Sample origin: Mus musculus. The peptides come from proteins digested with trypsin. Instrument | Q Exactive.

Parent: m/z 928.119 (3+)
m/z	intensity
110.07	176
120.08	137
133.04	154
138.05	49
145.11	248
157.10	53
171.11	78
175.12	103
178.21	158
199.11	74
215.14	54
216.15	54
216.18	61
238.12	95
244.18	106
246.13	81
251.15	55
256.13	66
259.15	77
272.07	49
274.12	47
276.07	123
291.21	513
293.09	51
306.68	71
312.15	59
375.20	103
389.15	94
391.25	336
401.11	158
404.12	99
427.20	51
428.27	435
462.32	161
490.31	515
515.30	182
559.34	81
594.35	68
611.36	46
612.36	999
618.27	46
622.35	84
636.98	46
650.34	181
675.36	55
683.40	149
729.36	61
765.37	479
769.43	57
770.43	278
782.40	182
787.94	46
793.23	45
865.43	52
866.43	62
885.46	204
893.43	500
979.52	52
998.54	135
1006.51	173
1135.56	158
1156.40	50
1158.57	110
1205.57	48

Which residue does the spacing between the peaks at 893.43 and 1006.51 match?
Delta = 113.08; match: leucine or isoleucine (L/I) (residue mass 113.08).

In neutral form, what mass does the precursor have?
That works out to 2781.335 Da: (m/z − 1.00728) × 3.

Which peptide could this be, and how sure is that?
- [iTRAQ4plex]-VFVC[Carbamidomethyl]DQLESPTGFC[Carbamidomethyl]LDSAPSHK[iTRAQ4plex], probability 99%

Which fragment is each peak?
y1 291.21, y2 428.27, y3 515.30, y4 612.36, y4++ 306.68, y5 683.40, y6 770.43, y7 885.46, y8 998.54, y9 1158.57, b1 244.18, b2 391.25, b3 490.31, b4 650.34, b5 765.37, b6 893.43, b7 1006.51, b8 1135.56, y4-H2O 594.35, b9-NH3 1205.57, a1 216.18, a3 462.32, a4 622.35, a6 865.43, PT-CO internal 171.11, PT internal 199.11, PTG-H2O internal 238.12, C[Carbamidomethyl]L-CO internal 246.13, PTG internal 256.13, C[Carbamidomethyl]L internal 274.12, C[Carbamidomethyl]D internal 276.07, C[Carbamidomethyl]LD internal 389.15, C[Carbamidomethyl]DQ internal 404.12, Imm-H 110.07, Imm-F 120.08, Imm-C(cam) 133.04, whole tag 145.11

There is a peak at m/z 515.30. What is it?
mz=515.30; ion=y3; description=the last 3 residues (SHK), charge 1+

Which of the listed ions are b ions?
b1, b2, b3, b4, b5, b6, b7 and b8.

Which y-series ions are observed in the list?
y1, y2, y3, y4, y5, y6, y7, y8 and y9.